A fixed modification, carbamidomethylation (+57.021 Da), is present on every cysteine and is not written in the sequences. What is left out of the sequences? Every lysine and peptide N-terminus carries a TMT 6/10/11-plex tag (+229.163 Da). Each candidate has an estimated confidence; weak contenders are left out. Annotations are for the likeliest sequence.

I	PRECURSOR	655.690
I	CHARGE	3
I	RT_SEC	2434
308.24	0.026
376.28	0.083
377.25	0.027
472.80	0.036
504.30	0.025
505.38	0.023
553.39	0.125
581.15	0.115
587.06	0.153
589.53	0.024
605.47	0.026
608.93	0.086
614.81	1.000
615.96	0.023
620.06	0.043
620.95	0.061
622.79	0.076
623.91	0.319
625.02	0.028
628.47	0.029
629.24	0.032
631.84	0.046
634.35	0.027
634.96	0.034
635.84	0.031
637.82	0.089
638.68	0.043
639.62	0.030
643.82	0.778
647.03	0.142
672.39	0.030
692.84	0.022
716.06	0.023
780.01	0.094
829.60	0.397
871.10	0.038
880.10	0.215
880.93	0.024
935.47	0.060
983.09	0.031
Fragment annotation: 308.24 -> y3 +TTS, 472.80 -> b4++, 716.06 -> b9++, 780.01 -> b10++ +Q, 880.10 -> b12++ +VT, 829.60 -> b3 or b11++
Proposed sequence: KLEDPQSSSQVTTS
Match confidence: 0.99
Modified residues: only the fixed ones | Elemental formula: C77[13C]8H143N19[15N]2O31 | Calculated monoisotopic mass: 1964.0468 Da | Share of listed intensity explained: 18% | Protein: Thiamine transporter 1 (SLC19A2, O60779)

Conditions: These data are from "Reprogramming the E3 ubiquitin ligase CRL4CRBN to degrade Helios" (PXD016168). The biological material was derived from Homo sapiens. Experimental condition: run type: fraction series; strain: Jurkat; material: cells; health: T-cell acute lymphoblastic leukemia cell line; time: 4 hours; tmt channels: vehicle (DMSO) x3, ALV1 1 µM, ALV2 1 µM; fraction: 21. The proteins had been digested by trypsin. Instrument and fragmentation method: Orbitrap Fusion Lumos, CID. Fragment masses are of low resolution, good to about 0.5 m/z.